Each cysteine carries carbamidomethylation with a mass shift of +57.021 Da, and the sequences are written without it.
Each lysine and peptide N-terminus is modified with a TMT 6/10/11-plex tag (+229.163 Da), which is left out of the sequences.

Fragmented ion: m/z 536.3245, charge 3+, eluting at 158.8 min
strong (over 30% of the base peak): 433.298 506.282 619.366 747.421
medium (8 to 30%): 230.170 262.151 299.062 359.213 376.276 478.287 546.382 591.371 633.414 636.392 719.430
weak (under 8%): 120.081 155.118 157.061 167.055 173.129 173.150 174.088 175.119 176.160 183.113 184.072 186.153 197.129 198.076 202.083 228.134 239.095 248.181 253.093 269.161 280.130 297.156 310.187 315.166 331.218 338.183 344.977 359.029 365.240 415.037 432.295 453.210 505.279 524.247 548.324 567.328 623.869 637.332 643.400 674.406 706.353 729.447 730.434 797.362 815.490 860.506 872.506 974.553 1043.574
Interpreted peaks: y1 376.276; y2 433.298; y3 546.382; y4 633.414; b1 359.213; b2 506.282; b3 619.366; b4 747.421; b5 860.506; b6 974.553; y5-18 729.447; y5-17 730.434; b7-18 1043.574; a1 331.218; a2 478.287; a3 591.371; a4 719.430; int NS-28 174.088; int NS-18 184.072; int NS 202.083; int IN 228.134; int INS-18 297.156; int INS 315.166; imm F 120.081; cleaved tag 230.170
Putative IDs:
1) EFLQINSLGK [secure, 99%]
PTMs: only the fixed ones | Formula: C68[13C]8H125N15[15N]2O20 | Mass error: +1.3 ppm | Explained intensity: 77% | Bonds covered: 9 of 9 | Observed mass: 1605.952 Da

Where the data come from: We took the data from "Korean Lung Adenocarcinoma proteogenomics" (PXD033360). The sample derives from Homo sapiens. Proteins were subjected to digestion with trypsin. Recorded with HCD fragmentation (instrument: Q Exactive).